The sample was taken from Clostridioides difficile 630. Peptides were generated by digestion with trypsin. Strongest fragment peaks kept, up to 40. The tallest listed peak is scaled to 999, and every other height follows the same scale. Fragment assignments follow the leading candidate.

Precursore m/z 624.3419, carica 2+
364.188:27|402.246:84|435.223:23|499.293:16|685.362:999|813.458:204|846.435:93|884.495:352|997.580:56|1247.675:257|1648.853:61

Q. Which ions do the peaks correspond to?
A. 402.25 = y3 +VQR | 685.36 = y6 +PAD | 813.46 = y7 +K | 884.50 = y8 +A | 997.58 = y9 +I | 499.29 = y9++ | 364.19 = b3 +SYI | 435.22 = b4 +A | 846.44 = b8 | 1247.68 = prec

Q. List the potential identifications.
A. SYIAKPADVQR (almost certain, 99%)

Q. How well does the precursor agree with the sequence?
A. Theoretical m/z 624.3408; mass error +1.8 ppm.